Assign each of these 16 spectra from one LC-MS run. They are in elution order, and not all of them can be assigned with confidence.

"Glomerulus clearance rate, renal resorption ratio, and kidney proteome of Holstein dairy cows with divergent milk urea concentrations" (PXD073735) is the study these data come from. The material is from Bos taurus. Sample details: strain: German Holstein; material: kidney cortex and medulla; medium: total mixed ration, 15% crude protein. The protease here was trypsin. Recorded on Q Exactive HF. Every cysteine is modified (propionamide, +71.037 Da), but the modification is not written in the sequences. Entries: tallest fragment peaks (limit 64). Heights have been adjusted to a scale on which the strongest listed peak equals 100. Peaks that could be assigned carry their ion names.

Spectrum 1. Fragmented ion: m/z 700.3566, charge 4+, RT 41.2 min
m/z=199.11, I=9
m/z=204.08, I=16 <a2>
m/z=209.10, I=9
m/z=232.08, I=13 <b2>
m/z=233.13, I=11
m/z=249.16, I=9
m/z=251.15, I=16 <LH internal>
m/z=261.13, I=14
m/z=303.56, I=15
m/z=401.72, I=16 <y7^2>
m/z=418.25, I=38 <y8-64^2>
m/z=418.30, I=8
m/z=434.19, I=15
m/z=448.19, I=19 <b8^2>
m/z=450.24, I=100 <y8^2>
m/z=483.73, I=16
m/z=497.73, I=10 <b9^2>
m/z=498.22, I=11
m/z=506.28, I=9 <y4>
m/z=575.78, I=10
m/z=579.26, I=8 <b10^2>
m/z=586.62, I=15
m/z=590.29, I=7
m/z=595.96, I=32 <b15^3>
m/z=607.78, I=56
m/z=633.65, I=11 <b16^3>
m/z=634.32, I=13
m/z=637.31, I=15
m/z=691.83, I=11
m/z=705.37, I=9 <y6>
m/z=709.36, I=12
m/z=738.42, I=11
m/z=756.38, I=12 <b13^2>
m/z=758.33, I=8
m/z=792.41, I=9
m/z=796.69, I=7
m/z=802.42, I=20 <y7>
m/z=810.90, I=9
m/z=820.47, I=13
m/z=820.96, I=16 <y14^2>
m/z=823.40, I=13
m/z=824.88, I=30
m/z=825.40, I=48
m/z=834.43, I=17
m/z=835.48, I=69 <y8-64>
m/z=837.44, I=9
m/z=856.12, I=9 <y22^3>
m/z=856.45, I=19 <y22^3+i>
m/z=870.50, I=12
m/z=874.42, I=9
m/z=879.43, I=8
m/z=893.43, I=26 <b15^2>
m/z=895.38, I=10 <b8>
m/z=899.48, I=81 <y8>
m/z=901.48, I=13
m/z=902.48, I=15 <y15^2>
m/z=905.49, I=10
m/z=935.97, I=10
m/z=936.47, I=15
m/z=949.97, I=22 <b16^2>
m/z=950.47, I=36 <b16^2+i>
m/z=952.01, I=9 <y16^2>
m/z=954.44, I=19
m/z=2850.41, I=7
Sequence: GCGPEKDHVYLQLHHLPPAQLAM[Oxidation]R as its M+1 isotope
Certainty: 99%
Modified residues: oxidation on M23
Chemical formula: C123H193N37O34S2
Protein's organism: Bos taurus
Stretches of unproven order: G1-C2, G3-H8, L11-L13, A19-Q20, L21-R24

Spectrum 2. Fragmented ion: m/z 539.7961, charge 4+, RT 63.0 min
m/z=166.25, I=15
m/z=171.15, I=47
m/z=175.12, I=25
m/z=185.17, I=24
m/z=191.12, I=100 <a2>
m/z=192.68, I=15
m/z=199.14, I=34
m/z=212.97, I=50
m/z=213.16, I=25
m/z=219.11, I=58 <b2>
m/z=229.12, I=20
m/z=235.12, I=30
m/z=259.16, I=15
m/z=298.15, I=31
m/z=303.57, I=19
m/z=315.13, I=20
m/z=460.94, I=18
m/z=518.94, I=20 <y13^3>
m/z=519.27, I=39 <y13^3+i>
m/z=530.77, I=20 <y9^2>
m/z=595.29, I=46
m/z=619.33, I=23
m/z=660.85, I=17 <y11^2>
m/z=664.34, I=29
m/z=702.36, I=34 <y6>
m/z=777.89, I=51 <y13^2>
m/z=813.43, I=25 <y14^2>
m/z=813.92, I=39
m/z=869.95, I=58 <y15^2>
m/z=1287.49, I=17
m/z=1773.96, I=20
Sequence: AFVVLAPHFLSRDPDELTK as its M+1 isotope
Certainty: 90%
Modified residues: none
Chemical formula: C100H155N25O28
Stretches of unproven order: A1-F2, P7-H8, F9-L10, S11-D13, P14-K19

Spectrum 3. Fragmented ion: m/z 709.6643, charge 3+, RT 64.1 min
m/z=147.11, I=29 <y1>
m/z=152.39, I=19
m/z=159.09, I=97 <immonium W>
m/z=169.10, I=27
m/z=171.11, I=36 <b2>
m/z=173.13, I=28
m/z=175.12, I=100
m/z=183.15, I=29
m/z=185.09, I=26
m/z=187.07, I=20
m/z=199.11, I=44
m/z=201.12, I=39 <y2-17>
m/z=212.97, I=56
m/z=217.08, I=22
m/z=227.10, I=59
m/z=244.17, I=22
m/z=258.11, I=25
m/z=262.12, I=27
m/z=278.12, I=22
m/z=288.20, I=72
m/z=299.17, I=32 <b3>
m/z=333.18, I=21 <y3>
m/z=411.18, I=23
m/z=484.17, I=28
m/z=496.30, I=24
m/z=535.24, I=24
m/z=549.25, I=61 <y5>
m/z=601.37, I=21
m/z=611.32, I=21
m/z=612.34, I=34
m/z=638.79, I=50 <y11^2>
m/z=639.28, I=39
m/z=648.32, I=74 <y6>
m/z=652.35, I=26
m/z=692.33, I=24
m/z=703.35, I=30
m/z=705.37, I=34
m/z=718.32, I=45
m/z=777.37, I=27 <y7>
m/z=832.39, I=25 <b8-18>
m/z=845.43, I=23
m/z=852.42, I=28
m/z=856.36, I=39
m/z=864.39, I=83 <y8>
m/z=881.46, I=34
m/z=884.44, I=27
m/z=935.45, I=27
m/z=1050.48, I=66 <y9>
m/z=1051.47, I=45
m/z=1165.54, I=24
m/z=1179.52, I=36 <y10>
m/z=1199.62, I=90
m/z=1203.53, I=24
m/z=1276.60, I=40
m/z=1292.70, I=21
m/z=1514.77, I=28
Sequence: LGQYGFPSPEWSEVSEDAK as its M+1 isotope
Certainty: 99%
Modified residues: none
Chemical formula: C96H136N22O33
Protein's organism: Bos taurus
Stretches of unproven order: L1-G2, Y4-S8, S15-E16, D17-A18

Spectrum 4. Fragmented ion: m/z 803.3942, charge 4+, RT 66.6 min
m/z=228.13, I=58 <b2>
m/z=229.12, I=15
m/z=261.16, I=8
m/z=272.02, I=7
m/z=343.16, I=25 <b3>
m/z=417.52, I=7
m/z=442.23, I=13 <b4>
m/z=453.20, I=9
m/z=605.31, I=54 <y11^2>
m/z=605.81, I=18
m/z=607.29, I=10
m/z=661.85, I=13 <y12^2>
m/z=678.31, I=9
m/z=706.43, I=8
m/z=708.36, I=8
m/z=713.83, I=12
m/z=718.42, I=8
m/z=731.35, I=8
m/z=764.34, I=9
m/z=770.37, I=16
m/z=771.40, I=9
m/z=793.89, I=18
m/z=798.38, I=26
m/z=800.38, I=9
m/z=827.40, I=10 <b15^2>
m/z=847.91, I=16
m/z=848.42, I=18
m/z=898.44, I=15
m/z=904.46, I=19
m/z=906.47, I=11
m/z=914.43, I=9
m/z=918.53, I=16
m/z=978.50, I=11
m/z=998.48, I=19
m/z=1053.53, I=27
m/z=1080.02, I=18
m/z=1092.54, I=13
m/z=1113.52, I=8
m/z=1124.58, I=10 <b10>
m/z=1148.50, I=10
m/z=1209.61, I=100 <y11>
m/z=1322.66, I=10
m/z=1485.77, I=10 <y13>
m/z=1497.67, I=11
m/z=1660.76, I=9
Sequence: NLDVVFMAHPSQENAAYLPDVAEHDVTVK as its M+1 isotope
Certainty: 75%
Close rivals: NLDVVFMAHPSQEN[Deamidated]AAYLPDVAEHDVTVK, 10%
The 1 Da shift has two readings: isotope or deamidation.
Protein's organism: Bos taurus

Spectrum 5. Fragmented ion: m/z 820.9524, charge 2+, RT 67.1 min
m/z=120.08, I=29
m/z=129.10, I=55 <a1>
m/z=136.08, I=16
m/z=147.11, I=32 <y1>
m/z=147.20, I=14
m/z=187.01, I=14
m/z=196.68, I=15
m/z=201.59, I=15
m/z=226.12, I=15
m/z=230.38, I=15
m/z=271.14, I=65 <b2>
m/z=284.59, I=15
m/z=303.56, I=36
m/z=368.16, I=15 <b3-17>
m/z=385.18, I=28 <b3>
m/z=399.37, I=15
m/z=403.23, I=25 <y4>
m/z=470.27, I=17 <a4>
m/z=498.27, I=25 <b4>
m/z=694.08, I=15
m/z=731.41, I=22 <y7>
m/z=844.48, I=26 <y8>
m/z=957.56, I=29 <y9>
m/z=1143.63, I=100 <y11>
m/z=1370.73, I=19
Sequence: K[Formyl]NNLGELINTLNAAK
Certainty: 75%
Close rivals: [Formyl]-KNNLGELINTLNAAK, 10%
The site of the modification is ambiguous.
Protein's organism: Bos taurus

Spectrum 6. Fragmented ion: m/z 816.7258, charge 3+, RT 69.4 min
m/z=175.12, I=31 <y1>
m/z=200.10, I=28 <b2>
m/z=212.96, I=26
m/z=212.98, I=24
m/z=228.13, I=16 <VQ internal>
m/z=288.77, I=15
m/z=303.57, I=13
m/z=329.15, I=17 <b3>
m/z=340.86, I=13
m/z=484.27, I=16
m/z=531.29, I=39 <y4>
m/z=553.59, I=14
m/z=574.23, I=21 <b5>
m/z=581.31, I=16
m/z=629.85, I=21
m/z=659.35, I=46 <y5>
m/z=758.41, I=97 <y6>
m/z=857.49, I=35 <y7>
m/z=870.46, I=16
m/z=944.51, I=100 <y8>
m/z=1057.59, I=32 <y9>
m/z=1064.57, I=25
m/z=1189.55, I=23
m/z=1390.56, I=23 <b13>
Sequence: AQEACGPLEM[Oxidation]DSALSVVQNLER as its M+1 isotope
Certainty: 90%
Modified residues: oxidation on M10
Chemical formula: C100H167N29O38S2
Protein's organism: Bos taurus
Stretches of unproven order: A1-Q2, A4-C5, G6-A13, N19-E21

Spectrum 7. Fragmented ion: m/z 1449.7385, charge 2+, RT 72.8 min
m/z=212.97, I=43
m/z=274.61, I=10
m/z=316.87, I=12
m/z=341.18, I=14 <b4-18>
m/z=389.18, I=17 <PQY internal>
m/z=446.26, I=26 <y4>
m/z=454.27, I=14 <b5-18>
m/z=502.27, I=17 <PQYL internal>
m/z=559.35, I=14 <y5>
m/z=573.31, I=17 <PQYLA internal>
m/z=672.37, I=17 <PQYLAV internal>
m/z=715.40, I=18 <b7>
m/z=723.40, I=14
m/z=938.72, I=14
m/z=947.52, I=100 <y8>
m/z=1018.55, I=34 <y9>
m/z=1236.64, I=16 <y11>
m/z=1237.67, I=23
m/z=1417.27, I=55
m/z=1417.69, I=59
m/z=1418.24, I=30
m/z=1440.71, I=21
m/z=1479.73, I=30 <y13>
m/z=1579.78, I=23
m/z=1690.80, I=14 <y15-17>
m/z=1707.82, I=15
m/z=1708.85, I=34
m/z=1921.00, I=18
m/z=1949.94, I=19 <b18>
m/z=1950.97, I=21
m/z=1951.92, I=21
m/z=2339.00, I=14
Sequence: TGLSLKDM[Oxidation]DLVEVNEAFAPQYLAVEK as its M+2 isotope
Certainty: 90%
Modified residues: oxidation on M8
Chemical formula: C129H206N30O43S
Protein's organism: Bos taurus
Stretches of unproven order: T1-D7, M8-V13, N14-E15, A16-F17, P19-Y21, A23-K26

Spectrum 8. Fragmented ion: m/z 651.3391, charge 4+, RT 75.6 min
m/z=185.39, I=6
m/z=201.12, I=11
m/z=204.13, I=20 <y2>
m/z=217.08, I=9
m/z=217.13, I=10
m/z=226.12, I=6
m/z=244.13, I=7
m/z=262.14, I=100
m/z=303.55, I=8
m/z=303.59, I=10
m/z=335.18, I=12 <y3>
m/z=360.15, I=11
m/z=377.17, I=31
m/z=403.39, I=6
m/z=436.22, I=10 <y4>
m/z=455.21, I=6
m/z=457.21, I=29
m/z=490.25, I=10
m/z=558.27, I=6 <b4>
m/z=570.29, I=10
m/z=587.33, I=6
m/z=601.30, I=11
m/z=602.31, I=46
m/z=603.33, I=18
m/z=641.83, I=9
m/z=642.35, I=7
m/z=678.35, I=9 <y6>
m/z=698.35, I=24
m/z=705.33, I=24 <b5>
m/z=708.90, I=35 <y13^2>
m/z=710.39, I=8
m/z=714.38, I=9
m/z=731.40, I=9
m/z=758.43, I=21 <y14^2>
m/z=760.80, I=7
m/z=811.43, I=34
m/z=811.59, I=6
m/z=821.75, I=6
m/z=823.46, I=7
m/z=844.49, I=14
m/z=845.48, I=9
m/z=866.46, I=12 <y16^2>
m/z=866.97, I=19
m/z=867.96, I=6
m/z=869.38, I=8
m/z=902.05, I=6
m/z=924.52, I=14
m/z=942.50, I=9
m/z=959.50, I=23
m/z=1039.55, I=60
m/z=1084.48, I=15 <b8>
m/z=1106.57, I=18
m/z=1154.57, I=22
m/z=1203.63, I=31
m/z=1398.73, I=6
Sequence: KWDQFYSEVLGRPTTLLETMGK as its M+3 isotope
Certainty: 90%
Modified residues: none
Chemical formula: C118H183N29O35S
Protein's organism: Bos taurus
Stretches of unproven order: K1-Q4, S7-E8, L10-L16, L17-E18, G21-K22

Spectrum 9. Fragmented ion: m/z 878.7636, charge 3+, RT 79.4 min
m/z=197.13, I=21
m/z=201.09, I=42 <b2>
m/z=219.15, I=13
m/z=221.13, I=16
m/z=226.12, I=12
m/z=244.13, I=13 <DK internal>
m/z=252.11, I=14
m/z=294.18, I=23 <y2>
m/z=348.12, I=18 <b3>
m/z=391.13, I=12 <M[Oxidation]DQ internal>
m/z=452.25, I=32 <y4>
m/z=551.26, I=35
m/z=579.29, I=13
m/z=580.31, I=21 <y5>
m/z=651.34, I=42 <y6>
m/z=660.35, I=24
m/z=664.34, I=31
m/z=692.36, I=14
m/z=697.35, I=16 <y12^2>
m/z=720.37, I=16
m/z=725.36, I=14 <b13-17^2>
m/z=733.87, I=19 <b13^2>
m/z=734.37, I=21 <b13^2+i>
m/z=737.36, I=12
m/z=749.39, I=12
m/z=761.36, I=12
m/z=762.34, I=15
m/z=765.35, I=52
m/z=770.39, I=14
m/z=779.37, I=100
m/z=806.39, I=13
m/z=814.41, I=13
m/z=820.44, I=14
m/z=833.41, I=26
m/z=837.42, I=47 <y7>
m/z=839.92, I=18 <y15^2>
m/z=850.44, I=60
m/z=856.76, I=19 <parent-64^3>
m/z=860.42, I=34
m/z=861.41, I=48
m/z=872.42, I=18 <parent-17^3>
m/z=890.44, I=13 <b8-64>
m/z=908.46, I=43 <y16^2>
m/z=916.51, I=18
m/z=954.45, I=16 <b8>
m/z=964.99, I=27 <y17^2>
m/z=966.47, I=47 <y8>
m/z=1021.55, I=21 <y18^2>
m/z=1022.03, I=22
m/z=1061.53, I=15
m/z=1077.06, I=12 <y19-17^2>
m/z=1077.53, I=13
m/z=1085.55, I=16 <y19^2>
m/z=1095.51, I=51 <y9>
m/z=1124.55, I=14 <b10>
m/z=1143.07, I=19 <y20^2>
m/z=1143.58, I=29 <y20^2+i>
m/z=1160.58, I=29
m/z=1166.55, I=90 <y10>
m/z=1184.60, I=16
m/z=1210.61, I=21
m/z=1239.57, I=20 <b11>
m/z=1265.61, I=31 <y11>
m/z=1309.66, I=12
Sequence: AEM[Oxidation]DQILHGLDKVAEEWAQGTFK as its M+2 isotope
Certainty: 99%
Modified residues: oxidation on M3
Chemical formula: C116H178N30O38S
Protein's organism: Bos taurus
Stretches of unproven order: A1-E2, G9-L10, G20-T21, F22-K23

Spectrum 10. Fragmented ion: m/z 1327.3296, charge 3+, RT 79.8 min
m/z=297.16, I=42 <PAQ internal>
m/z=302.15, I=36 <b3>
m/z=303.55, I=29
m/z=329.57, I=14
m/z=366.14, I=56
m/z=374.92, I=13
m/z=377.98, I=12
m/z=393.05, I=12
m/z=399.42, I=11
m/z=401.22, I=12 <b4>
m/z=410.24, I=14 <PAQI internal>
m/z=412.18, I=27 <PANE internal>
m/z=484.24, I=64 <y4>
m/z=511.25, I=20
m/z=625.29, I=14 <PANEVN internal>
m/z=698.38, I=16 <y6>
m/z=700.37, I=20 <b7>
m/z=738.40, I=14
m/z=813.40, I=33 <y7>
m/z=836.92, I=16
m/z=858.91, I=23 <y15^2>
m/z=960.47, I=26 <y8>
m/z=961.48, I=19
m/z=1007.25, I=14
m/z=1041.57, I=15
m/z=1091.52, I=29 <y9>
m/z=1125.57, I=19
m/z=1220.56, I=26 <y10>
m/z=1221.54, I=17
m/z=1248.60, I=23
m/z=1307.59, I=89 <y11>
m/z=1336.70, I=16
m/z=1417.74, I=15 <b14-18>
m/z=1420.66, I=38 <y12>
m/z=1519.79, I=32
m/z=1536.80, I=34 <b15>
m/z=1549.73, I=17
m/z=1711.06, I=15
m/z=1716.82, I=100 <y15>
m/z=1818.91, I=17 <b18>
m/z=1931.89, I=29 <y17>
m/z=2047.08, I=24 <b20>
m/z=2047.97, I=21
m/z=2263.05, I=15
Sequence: VMAVDALVTSHPLTTPANEVNTPAQISEMFDTISYSK as its M+2 isotope
Certainty: 80%
Close rivals: VMAVDALVTSHPLTTPAN[Deamidated]EVNTPAQISEMFDTISYSK as its M+1 isotope, 5%
The 1 Da shift has two readings: isotope or deamidation.
Protein's organism: Bos taurus

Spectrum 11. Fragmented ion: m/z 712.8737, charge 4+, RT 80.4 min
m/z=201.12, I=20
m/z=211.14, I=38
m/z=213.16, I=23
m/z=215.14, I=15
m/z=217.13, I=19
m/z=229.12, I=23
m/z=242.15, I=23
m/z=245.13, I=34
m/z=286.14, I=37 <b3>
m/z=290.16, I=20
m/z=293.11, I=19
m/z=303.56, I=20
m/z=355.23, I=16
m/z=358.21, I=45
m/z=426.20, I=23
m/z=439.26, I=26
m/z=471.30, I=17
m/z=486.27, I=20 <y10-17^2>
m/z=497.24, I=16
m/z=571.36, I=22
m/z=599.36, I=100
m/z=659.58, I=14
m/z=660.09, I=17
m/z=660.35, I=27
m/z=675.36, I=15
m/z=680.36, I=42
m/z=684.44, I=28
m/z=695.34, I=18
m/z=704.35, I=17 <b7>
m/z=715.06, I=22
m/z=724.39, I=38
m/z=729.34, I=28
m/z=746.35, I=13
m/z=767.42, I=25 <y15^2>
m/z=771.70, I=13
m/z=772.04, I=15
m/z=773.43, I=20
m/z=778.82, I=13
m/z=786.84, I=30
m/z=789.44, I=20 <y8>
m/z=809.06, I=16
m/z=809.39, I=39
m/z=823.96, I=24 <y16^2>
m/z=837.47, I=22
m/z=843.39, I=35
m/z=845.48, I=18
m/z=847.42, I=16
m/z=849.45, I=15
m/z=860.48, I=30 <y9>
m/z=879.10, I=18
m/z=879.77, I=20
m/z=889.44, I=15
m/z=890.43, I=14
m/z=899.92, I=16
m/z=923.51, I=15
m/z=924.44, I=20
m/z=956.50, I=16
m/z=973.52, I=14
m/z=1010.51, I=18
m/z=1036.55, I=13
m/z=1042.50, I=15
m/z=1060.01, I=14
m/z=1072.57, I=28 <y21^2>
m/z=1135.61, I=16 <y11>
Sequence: GVEITGFPEAQ[Deamidated]ALGLEVFQAGTALKDGK as its M+1 isotope
Certainty: 70%
Close rivals: GVEITGFPEAQALGLEVFQAGTALKDGK as its M+2 isotope, 10%; LVPLLDIGDIIIDGGNSEYRDTM[Oxidation]RR as its M+1 isotope, 5%

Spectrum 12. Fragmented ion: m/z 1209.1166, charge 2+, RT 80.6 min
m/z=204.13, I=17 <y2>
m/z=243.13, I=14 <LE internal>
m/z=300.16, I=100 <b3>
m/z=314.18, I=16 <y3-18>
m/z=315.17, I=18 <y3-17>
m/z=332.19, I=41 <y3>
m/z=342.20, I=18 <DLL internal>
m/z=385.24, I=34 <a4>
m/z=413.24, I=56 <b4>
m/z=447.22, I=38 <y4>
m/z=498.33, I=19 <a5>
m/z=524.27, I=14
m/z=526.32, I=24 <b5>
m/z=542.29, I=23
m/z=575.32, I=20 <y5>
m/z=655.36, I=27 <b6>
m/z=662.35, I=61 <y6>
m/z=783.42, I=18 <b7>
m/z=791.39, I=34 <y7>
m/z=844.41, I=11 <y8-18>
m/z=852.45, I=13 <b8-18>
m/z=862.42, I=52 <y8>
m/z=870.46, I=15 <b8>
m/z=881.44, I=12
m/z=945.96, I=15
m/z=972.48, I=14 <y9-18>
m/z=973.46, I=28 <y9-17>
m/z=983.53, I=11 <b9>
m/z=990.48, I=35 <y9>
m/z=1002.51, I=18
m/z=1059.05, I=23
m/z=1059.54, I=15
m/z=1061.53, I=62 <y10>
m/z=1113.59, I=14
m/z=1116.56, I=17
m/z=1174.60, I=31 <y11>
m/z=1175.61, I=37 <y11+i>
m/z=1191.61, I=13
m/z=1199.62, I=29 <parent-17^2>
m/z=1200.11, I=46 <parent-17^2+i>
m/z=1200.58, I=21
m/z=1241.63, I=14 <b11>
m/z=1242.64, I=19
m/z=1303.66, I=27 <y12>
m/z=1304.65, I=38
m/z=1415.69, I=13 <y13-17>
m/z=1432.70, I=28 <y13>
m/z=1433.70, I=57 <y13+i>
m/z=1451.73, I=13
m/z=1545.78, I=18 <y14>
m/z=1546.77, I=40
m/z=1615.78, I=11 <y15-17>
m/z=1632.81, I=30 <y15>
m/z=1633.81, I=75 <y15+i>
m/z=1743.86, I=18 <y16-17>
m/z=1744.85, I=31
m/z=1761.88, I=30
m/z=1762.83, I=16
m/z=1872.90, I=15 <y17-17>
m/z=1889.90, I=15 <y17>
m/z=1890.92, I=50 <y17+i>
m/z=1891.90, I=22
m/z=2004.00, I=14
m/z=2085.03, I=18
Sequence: LADLLEQSLEELAQAESKDQGK as its M+2 isotope
Certainty: 99%
Modified residues: none
Chemical formula: C102H171N27O40
Protein's organism: Bos taurus
Stretches of unproven order: L1-D3, G21-K22

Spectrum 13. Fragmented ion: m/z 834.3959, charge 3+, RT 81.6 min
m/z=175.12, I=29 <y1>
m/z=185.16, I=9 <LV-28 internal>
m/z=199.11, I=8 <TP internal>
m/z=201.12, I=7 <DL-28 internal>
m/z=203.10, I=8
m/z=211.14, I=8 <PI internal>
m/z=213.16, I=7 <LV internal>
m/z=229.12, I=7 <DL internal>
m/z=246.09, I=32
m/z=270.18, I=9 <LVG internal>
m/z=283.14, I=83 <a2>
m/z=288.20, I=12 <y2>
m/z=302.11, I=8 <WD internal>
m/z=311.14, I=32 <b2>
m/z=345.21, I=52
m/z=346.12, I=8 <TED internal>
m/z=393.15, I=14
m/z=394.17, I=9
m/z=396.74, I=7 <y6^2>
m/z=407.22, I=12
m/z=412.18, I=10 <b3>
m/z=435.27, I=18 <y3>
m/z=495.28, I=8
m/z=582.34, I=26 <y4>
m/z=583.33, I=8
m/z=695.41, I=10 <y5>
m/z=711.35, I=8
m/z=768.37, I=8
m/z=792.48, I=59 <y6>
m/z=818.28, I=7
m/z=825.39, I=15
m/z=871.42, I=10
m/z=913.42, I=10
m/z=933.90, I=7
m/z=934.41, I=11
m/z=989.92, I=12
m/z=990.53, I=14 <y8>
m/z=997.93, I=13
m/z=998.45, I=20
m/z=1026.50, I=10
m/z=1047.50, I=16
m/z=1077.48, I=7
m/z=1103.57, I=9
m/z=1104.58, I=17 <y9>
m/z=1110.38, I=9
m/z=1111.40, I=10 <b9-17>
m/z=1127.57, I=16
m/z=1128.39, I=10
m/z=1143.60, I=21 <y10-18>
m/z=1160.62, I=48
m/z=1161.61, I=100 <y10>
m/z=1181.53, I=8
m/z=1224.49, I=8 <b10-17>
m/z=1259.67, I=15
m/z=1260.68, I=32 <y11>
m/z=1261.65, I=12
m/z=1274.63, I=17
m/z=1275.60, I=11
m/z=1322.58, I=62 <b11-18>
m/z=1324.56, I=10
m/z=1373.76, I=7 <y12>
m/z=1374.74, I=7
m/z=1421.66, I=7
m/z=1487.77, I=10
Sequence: FYTEDGNWDLVGNN[Ammonia-loss]TPIFFIR
Certainty: 65%
Close rivals: FYTEDGNWDLVGN[Ammonia-loss]NTPIFFIR, 10%
The site of the modification is ambiguous.

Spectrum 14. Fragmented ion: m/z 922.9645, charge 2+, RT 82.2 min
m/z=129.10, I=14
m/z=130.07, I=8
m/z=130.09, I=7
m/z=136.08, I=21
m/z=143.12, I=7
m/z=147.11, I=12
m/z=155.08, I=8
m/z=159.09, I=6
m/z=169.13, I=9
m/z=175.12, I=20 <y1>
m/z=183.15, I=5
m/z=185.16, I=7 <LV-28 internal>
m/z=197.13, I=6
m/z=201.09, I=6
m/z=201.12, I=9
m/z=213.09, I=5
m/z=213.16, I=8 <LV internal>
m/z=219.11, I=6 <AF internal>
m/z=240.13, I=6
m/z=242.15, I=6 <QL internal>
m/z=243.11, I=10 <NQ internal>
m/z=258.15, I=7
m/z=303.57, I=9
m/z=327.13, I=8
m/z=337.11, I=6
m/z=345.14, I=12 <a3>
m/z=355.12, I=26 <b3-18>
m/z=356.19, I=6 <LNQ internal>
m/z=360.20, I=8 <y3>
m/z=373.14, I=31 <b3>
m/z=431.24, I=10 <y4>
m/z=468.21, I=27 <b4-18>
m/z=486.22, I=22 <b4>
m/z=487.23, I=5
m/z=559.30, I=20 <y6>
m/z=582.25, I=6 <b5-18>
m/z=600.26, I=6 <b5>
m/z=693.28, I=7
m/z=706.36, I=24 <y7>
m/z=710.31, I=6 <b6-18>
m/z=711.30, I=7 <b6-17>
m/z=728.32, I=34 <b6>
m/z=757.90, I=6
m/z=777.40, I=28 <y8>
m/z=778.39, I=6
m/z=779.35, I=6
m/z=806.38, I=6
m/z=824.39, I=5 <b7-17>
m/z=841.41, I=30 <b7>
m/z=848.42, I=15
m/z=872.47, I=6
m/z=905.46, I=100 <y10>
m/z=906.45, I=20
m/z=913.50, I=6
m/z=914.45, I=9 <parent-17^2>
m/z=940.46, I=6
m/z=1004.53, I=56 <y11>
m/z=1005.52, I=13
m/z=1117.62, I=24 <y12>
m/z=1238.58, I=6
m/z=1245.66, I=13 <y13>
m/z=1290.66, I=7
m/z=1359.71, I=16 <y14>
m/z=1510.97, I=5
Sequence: [Formyl]-ENTLNQLVGAAFGAAGQR
Certainty: 80%

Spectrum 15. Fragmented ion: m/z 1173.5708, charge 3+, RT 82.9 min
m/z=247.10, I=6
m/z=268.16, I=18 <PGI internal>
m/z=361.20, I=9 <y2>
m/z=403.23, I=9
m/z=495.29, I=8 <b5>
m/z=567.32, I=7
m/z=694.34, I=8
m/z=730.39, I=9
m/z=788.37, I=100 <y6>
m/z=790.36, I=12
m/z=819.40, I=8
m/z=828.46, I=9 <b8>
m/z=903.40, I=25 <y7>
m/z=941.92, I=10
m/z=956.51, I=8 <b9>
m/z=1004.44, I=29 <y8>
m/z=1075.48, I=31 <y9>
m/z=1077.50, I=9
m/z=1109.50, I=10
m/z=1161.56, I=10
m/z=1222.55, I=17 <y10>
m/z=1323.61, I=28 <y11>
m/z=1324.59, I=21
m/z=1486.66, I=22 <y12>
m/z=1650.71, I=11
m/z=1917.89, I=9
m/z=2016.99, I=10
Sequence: LNPGIAYVQGMNEIVGPLYYTFATDPNSEWR as its M+3 isotope
Certainty: 85%
Modified residues: none
Chemical formula: C161H235N39O48S
Protein's organism: Bos taurus
Stretches of unproven order: L1-I5, A6-V8, G10-Y19, P26-E29, W30-R31

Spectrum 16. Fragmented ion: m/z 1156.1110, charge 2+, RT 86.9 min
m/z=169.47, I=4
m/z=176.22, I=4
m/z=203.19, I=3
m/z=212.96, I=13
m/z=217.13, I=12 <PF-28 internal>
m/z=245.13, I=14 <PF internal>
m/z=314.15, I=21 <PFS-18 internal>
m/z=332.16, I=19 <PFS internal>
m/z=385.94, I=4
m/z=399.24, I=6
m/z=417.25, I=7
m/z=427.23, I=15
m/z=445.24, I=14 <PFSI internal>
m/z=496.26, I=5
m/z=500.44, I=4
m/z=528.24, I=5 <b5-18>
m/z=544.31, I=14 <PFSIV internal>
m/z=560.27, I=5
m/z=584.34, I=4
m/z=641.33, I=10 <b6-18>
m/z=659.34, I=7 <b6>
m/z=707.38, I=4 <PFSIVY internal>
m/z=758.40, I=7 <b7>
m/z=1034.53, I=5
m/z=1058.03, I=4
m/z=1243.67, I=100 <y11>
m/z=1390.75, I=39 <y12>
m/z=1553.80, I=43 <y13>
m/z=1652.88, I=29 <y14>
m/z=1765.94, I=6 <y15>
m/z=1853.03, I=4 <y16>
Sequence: DVPFSIVYFPLFANLNELGR
Certainty: 90%
Modified residues: none
Chemical formula: C111H163N25O29
Protein's organism: Bos taurus
Stretches of unproven order: D1-F4, P10-R20